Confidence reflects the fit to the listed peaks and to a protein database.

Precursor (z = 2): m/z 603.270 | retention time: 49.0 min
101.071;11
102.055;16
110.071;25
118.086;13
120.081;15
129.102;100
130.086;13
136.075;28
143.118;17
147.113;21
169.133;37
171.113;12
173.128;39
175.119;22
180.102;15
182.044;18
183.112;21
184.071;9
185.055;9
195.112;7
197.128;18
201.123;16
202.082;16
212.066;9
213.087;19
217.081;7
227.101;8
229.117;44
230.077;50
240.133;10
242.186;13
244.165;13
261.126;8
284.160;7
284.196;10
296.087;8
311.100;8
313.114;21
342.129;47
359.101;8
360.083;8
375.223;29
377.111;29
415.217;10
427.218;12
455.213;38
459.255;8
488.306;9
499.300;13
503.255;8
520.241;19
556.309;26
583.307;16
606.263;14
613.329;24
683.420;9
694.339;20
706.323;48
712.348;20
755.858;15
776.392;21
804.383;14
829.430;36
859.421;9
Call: NDM(ox)PDELKEV
Conf.: 99%
PTMs: oxidation on M3
Formula: C49H80N12O21S
Calculated monoisotopic mass: 1204.5282 Da
From protein: Zinc finger protein 706 (Dmel\CG18081, Q9VUU7)
Taxon: Drosophila melanogaster
Observed mass: 1204.525 Da
Order not fixed by the main ion series: N1-D2, P4-E6, K8-E9
Fragment assignments:
| m/z | ion |
|---|---|
| 118.086 | y1 |
| 375.223 | y3 |
| 488.306 | y4 |
| 829.430 | y7 |
| 415.217 | y7²⁺ |
| 230.077 | b2 |
| 377.111 | b3 |
| 229.117 | y2-H2O |
| 212.066 | b2-H2O |
| 313.114 | b3-CH4SO |
| 359.101 | b3-H2O |
| 360.083 | b3-NH3 |
| 202.082 | a2 |
| 342.129 | PDE internal |
| 455.213 | PDEL internal |
| 583.307 | PDELK internal |
| 712.348 | PDELKE internal |
| 102.055 | immonium E |

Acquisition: Source organism: Drosophila melanogaster. The protease used was trypsin. The instrument was Q Exactive, and the fragmentation method was HCD.